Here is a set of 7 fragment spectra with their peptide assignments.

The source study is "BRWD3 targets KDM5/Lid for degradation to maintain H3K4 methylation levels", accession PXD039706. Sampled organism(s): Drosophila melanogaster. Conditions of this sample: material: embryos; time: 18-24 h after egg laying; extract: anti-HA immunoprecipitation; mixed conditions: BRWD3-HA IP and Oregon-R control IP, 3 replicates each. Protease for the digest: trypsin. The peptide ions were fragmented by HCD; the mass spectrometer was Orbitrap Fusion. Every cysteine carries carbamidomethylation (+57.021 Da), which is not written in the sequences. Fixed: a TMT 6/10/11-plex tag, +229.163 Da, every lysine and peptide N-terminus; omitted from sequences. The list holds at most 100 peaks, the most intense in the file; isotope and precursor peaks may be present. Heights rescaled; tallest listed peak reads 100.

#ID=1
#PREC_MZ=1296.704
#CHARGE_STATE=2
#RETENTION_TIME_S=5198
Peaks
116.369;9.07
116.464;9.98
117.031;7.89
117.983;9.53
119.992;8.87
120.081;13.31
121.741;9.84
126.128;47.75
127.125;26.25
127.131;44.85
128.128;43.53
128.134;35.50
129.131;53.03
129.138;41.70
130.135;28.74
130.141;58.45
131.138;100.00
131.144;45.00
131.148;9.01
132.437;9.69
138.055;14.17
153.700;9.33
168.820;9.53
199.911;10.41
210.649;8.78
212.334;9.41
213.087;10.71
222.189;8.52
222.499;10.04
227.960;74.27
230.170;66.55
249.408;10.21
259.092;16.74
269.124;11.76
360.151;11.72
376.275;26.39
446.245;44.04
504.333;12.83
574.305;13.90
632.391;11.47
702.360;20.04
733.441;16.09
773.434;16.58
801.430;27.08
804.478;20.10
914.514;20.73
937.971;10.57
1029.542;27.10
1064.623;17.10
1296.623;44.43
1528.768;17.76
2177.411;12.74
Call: TDQQVLDQELEFIATQQK
ID confidence: 99%
What each peak is: 131.138 = reporter ion; 230.170 = cleaved tag; 130.141 = reporter ion; 129.131 = reporter ion; 126.128 = reporter ion; 131.144 = reporter ion; 127.131 = reporter ion; 446.245 = b2; 128.128 = reporter ion; 129.138 = reporter ion; 128.134 = reporter ion; 130.135 = reporter ion; 1029.542 = b7; 801.430 = b5; 376.275 = y1; 127.125 = reporter ion; 914.514 = b6; 804.478 = y5; 702.360 = b4; 1528.768 = b11; 1064.623 = y7; 773.434 = y11-H2O++; 733.441 = y4; 574.305 = b3; 120.081 = F immonium; 504.333 = y2; 632.391 = y3; 131.148 = reporter ion

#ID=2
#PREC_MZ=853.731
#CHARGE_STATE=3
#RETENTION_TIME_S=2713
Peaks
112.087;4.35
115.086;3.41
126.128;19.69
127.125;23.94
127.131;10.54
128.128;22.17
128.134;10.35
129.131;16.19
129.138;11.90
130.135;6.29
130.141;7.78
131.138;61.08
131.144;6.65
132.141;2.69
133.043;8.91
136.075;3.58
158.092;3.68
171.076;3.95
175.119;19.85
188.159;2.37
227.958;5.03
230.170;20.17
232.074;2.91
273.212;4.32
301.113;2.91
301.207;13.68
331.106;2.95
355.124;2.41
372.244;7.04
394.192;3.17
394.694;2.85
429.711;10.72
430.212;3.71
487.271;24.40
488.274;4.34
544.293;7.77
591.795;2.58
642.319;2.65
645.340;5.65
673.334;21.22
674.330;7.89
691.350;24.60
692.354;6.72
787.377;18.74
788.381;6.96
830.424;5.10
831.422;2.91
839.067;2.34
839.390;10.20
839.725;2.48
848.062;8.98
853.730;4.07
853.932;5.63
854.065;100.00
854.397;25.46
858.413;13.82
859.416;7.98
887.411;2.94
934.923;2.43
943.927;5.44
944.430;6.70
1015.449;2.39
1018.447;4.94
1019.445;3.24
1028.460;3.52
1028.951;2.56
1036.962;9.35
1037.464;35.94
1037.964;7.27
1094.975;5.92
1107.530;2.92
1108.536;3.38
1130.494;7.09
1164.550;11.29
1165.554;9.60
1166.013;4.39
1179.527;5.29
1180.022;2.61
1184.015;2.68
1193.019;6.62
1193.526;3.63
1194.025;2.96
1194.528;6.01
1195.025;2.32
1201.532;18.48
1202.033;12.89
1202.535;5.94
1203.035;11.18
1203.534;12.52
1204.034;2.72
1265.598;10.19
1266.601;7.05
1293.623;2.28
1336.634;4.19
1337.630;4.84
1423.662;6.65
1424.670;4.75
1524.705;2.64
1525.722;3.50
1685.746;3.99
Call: AADGENACTSATGGGYRPGNFTR
ID confidence: 99%
What each peak is: 131.138 = reporter ion; 691.350 = y6; 487.271 = b3; 127.125 = reporter ion; 128.128 = reporter ion; 673.334 = b5; 230.170 = cleaved tag; 175.119 = y1; 126.128 = reporter ion; 787.377 = b6; 129.131 = reporter ion; 858.413 = b7; 301.207 = b1; 129.138 = reporter ion; 1164.550 = y11-NH3; 127.131 = reporter ion; 128.134 = reporter ion; 1265.598 = y12-NH3; 1165.554 = y11-NH3 M+1; 1036.962 = y20++; 848.062 = parent-NH3+++; 133.043 = C(cam) immonium; 859.416 = b7 M+1; 130.141 = reporter ion; 544.293 = b4; 1266.601 = y12-NH3 M+1; 372.244 = b2; 788.381 = b6 M+1; 692.354 = y6 M+1; 944.430 = y18++ M+1; 131.144 = reporter ion; 1423.662 = y14-NH3; 130.135 = reporter ion; 645.340 = a5; 943.927 = y18++; 830.424 = y7-NH3; 1018.447 = b8; 1337.630 = y13-NH3 M+1; 1424.670 = y14-NH3 M+1; 112.087 = R-NH3 immonium; 488.274 = b3 M+1; 273.212 = a1; 1336.634 = y13-NH3; 853.730 = parent+++; 158.092 = y1-NH3; 136.075 = Y immonium; 1108.536 = y10-NH3 M+1; 1019.445 = b8 M+1; 1107.530 = y10-NH3; 831.422 = y7-NH3 M+1; 232.074 = internal AC; 301.113 = internal GEN; 132.141 = reporter ion M+1; 1524.705 = y15-NH3; 934.923 = b17++

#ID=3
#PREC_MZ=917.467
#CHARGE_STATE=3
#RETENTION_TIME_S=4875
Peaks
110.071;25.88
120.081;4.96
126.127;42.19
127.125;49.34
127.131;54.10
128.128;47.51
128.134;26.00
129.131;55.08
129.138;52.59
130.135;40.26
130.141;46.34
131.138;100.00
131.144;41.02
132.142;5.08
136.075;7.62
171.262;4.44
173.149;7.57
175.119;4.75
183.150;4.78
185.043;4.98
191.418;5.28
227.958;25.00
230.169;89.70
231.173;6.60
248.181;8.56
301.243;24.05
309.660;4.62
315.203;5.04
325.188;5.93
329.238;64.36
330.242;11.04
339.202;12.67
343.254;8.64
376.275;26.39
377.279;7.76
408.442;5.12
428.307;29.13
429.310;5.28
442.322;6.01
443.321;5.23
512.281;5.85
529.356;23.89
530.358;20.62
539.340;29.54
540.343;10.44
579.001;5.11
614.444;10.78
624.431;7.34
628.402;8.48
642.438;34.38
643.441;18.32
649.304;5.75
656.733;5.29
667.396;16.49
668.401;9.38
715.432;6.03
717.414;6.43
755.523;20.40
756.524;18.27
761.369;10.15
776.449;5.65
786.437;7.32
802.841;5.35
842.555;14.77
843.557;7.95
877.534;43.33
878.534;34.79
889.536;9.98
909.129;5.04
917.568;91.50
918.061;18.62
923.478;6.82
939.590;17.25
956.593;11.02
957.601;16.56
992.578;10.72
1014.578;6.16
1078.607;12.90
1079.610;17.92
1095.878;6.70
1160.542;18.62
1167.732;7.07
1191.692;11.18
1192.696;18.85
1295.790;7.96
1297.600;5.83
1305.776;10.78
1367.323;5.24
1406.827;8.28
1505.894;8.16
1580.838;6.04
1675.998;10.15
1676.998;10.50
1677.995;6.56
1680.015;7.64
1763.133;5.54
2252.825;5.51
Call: VLWSIGENDPIHGNLDWQGQSR
ID confidence: 90%
What each peak is: 131.138 = reporter ion; 230.169 = cleaved tag; 329.238 = b1; 129.131 = reporter ion; 127.131 = reporter ion; 129.138 = reporter ion; 127.125 = reporter ion; 128.128 = reporter ion; 130.141 = reporter ion; 126.127 = reporter ion; 131.144 = reporter ion; 130.135 = reporter ion; 128.134 = reporter ion; 110.071 = H immonium; 301.243 = a1; 1160.542 = y10; 330.242 = b1 M+1; 761.369 = y6; 628.402 = b3; 231.173 = cleaved tag M+1; 1014.578 = b7; 715.432 = b4; 442.322 = b2; 1297.600 = y11; 649.304 = y11++; 132.142 = reporter ion M+1; 175.119 = y1

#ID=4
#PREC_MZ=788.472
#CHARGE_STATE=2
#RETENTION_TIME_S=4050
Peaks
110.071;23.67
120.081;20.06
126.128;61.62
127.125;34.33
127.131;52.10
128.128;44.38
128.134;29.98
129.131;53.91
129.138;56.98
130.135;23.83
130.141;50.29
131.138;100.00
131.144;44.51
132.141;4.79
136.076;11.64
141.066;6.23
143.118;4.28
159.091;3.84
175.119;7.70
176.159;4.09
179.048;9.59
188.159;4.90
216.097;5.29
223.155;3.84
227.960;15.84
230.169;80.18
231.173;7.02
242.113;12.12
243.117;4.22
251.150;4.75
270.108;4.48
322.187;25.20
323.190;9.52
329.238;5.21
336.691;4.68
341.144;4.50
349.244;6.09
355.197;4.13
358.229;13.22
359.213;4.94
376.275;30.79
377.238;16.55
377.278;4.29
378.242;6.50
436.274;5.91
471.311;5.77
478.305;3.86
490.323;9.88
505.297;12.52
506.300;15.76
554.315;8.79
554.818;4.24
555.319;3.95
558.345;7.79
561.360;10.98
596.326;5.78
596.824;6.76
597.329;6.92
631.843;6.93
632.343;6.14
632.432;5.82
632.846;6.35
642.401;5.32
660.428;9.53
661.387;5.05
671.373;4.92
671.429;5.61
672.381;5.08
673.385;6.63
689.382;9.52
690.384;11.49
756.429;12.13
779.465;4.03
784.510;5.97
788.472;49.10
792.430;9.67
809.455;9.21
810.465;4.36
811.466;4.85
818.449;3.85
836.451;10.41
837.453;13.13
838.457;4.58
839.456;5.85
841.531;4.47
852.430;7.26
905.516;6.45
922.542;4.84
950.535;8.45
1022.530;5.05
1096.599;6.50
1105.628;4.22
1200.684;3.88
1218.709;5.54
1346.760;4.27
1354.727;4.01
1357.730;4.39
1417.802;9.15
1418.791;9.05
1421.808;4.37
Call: QLSLLGETEK
ID confidence: 99%
What each peak is: 131.138 = reporter ion; 230.169 = cleaved tag; 126.128 = reporter ion; 129.138 = reporter ion; 129.131 = reporter ion; 127.131 = reporter ion; 130.141 = reporter ion; 788.472 = parent++; 131.144 = reporter ion; 128.128 = reporter ion; 127.125 = reporter ion; 376.275 = y1; 128.134 = reporter ion; 130.135 = reporter ion; 358.229 = b1; 792.430 = y5; 558.345 = b3; 231.173 = cleaved tag M+1; 905.516 = y6; 784.510 = b5; 471.311 = b2; 671.429 = b4; 1218.709 = y9; 132.141 = reporter ion M+1; 841.531 = b6; 377.278 = y1 M+1; 1105.628 = y8; 779.465 = parent-H2O++

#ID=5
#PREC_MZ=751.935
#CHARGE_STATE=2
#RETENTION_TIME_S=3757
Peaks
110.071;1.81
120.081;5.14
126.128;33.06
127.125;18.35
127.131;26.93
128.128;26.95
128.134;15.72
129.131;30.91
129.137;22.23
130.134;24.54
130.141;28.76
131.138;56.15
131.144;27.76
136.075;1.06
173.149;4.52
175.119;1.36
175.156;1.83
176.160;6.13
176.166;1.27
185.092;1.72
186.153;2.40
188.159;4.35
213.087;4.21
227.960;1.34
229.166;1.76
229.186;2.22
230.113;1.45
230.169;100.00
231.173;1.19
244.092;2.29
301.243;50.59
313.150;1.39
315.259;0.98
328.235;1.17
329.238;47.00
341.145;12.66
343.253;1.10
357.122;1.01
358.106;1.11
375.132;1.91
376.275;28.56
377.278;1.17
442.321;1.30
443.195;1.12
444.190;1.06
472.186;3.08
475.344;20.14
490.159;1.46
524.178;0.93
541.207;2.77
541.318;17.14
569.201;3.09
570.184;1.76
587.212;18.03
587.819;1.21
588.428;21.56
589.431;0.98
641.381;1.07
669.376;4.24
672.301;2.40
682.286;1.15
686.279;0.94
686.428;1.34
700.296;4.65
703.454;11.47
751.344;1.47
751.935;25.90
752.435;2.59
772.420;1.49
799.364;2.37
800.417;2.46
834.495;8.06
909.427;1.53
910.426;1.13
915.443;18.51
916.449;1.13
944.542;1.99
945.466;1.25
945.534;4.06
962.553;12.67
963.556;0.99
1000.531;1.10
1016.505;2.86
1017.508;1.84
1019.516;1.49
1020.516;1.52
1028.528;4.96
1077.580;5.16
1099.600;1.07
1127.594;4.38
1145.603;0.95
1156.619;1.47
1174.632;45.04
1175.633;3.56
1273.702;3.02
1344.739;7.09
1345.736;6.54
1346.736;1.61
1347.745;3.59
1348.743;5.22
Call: VPDQMDIVK
ID confidence: 99%
What each peak is: 230.169 = cleaved tag; 131.138 = reporter ion; 301.243 = a1; 329.238 = b1; 1174.632 = y8; 126.128 = reporter ion; 129.131 = reporter ion; 130.141 = reporter ion; 376.275 = y1; 131.144 = reporter ion; 128.128 = reporter ion; 127.131 = reporter ion; 751.935 = parent++; 130.134 = reporter ion; 129.137 = reporter ion; 588.428 = y3; 475.344 = y2; 915.443 = b6; 127.125 = reporter ion; 587.212 = internal PDQMD; 541.318 = b3; 128.134 = reporter ion; 962.553 = y6; 341.145 = internal PDQ; 703.454 = y4; 834.495 = y5; 1077.580 = y7; 1028.528 = b7; 700.296 = internal PDQMDI; 1127.594 = b8; 669.376 = b4; 213.087 = internal PD; 945.534 = y6-NH3; 1175.633 = y8 M+1; 472.186 = internal PDQM; 752.435 = parent++ M+1; 800.417 = b5; 244.092 = internal DQ; 944.542 = y6-H2O; 375.132 = internal DQM; 185.092 = internal PD-CO; 772.420 = a5; 1156.619 = y8-H2O; 490.159 = internal DQMD; 686.428 = y4-NH3; 587.819 = y8++; 231.173 = cleaved tag M+1; 377.278 = y1 M+1; 916.449 = b6 M+1; 1000.531 = a7; 1099.600 = a8; 641.381 = a4; 963.556 = y6 M+1; 589.431 = y3 M+1

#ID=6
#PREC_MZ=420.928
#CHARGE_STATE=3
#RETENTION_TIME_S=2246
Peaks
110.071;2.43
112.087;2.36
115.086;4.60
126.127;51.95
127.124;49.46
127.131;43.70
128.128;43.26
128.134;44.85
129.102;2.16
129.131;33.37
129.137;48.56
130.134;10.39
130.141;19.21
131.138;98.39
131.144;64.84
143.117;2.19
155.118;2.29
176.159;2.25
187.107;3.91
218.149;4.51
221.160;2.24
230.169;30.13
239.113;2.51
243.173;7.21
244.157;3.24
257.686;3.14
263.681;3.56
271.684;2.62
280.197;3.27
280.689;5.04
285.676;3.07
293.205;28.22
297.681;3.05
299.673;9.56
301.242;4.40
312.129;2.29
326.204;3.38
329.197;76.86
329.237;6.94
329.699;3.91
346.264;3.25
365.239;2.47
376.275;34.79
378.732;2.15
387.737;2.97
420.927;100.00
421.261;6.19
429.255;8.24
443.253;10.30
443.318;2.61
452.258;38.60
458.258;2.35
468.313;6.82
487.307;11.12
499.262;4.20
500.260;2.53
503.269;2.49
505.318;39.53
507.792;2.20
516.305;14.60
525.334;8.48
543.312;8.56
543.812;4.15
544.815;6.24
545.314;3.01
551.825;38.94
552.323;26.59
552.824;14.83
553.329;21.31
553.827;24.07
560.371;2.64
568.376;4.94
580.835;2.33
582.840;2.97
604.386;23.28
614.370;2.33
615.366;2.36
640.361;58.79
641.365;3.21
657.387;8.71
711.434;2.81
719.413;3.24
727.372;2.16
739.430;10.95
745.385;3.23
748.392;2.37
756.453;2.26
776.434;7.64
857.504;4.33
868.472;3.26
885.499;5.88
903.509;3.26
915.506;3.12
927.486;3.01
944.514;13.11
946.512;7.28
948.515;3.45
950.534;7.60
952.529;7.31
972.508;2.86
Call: VRGDVEK
ID confidence: 99%
What each peak is: 420.927 = parent+++; 131.138 = reporter ion; 329.197 = b4++; 131.144 = reporter ion; 640.361 = b4-NH3; 126.127 = reporter ion; 127.124 = reporter ion; 129.137 = reporter ion; 128.134 = reporter ion; 127.131 = reporter ion; 128.128 = reporter ion; 505.318 = y2; 376.275 = y1; 129.131 = reporter ion; 230.169 = cleaved tag; 604.386 = y3; 130.141 = reporter ion; 487.307 = y2-H2O; 739.430 = b5-NH3; 130.134 = reporter ion; 443.253 = b6++; 657.387 = b4; 525.334 = b3-NH3; 776.434 = y5; 243.173 = b2++; 329.237 = b1; 468.313 = b2-NH3; 421.261 = parent+++ M+1; 885.499 = b6; 301.242 = a1; 857.504 = a6; 329.699 = b4++ M+1; 868.472 = b6-NH3; 244.157 = y2-H2O++; 719.413 = y4; 641.365 = b4-NH3 M+1; 915.506 = y6-NH3; 271.684 = b3++; 112.087 = R-NH3 immonium; 458.258 = y6-NH3++; 756.453 = b5; 378.732 = b5++

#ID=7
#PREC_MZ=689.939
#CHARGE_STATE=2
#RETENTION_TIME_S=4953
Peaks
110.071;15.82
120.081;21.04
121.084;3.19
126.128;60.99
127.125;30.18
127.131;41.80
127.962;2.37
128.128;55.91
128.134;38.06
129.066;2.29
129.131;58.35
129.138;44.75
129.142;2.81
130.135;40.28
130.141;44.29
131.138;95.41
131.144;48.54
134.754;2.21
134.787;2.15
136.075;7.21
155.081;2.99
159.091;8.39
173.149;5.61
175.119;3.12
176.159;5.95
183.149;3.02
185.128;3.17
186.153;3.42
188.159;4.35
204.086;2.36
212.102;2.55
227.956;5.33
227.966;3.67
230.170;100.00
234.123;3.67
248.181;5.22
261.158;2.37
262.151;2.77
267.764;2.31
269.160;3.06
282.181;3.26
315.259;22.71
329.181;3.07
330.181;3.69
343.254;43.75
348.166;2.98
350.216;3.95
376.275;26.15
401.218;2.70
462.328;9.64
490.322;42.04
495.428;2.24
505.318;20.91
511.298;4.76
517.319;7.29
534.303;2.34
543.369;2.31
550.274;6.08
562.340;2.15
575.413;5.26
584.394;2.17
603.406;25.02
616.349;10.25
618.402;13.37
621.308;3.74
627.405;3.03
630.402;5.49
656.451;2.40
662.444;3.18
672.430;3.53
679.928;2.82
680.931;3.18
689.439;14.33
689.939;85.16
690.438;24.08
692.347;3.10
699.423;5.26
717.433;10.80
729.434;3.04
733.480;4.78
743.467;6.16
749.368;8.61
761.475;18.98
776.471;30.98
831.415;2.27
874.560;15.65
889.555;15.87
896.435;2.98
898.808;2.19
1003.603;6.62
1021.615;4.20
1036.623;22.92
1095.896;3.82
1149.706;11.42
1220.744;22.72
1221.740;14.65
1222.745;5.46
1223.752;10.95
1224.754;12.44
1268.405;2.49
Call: LFLSAIEK
ID confidence: 99%
What each peak is: 230.170 = cleaved tag; 131.138 = reporter ion; 689.939 = parent++; 126.128 = reporter ion; 129.131 = reporter ion; 128.128 = reporter ion; 131.144 = reporter ion; 129.138 = reporter ion; 130.141 = reporter ion; 343.254 = b1; 490.322 = b2; 127.131 = reporter ion; 130.135 = reporter ion; 128.134 = reporter ion; 776.471 = y5; 127.125 = reporter ion; 376.275 = y1; 603.406 = b3; 690.438 = parent++ M+1; 1036.623 = y7; 315.259 = a1; 120.081 = F immonium; 505.318 = y2; 761.475 = b5; 889.555 = y6; 874.560 = b6; 618.402 = y3; 462.328 = a2; 1003.603 = b7; 743.467 = b5-H2O; 575.413 = a3; 733.480 = a5; 672.430 = b4-H2O; 121.084 = F immonium M+1; 680.931 = parent-H2O++; 185.128 = internal AI; 129.142 = reporter ion; 261.158 = internal FL